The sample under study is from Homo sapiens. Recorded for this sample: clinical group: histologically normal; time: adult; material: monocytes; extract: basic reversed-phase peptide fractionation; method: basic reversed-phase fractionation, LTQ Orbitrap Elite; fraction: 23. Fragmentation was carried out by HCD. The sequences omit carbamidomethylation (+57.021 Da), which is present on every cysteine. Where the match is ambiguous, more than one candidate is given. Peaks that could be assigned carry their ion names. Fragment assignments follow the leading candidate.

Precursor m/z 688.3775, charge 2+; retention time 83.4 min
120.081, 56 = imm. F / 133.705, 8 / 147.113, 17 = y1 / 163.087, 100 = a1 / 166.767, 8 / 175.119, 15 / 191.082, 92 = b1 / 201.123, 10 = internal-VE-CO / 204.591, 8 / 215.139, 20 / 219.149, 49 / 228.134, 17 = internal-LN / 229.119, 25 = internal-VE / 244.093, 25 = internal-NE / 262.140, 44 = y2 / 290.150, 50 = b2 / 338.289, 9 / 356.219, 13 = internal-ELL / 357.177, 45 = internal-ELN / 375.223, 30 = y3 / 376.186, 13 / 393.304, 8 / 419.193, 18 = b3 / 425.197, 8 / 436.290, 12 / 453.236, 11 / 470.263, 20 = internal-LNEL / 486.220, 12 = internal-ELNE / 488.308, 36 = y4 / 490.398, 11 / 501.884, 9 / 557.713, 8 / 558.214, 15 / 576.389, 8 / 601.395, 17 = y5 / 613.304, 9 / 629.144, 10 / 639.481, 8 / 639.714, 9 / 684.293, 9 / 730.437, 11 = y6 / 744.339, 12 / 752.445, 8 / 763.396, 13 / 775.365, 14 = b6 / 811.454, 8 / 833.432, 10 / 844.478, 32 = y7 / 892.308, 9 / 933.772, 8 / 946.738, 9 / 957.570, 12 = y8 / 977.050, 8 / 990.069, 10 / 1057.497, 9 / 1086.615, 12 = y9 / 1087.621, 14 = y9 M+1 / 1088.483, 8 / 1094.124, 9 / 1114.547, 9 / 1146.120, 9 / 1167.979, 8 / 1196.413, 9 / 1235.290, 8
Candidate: [+43.0058]-FVELNELLLDK
Reliability: 0.99
Runners-up: none found
Monoisotopic mass: 1374.7395 Da | Mass error: +0.7 ppm | Bond coverage: 10 of 10 | Protein match: Anion exchange protein 2 (SLC4A2, P04920) | Taxon: Homo sapiens | Observed mass: 1374.740 Da